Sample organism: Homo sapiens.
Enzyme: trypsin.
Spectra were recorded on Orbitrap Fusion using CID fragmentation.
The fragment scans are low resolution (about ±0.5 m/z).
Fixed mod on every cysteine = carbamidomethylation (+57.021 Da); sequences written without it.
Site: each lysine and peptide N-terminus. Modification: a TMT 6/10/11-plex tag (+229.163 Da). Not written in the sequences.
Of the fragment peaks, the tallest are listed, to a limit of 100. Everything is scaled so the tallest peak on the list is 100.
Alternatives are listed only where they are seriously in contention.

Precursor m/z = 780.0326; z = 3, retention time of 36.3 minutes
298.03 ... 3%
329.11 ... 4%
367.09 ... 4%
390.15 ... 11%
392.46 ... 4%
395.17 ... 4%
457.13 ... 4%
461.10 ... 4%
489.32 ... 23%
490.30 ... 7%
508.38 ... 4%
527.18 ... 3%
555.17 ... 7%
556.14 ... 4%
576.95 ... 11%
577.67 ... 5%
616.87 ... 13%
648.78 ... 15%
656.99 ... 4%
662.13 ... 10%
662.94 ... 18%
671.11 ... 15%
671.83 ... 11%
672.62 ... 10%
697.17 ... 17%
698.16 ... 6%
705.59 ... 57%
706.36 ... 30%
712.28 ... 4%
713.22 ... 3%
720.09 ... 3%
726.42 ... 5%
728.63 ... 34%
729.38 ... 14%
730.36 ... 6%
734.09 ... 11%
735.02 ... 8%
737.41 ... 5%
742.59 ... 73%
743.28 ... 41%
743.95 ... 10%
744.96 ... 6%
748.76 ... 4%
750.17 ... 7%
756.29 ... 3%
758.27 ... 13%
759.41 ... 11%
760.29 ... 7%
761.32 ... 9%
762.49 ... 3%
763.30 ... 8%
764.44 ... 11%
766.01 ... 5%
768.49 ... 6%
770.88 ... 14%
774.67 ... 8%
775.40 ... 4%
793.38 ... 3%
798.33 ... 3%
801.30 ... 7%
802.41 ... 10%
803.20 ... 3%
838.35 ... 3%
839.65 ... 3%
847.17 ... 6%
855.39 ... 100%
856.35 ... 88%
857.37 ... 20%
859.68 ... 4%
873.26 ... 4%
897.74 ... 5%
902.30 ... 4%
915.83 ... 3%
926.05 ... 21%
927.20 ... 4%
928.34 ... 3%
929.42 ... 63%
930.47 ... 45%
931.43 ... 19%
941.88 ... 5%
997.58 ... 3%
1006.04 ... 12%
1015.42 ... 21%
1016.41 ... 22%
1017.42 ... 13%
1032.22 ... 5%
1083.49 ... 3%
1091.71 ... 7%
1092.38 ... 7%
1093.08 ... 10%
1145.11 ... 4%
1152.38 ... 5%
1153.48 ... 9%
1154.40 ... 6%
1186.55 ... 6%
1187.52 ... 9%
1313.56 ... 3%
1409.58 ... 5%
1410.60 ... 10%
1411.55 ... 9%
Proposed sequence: CVPGSAQPCHCPPGFQGPR 0.99
Modifications: only the fixed ones; Chemical formula: C96[13C]4H153N30[15N]O28S3; Mass error: -0.4 ppm; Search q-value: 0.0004; Protein match: Multiple epidermal growth factor-like domains protein 6 (MEGF6, O75095); Protein positions: 139-157
Annotated peaks: 329.11 y3 | 457.13 y4 | 758.27 y7 | 855.39 y8 | 1015.42 y9 | 508.38 y9^2+ | 576.95 y10^2+ | 656.99 y11^2+ | 1409.58 y12 | 705.59 y12^2+ | 390.15 b1 | 489.32 b2 | 801.30 b6 | 929.42 b7 | 1186.55 b9 | 662.13 b10^2+ | 742.59 b11^2+ | 838.35 y8-NH3 | 712.28 b5-H2O | 490.30 b2 13C | 930.47 b7 13C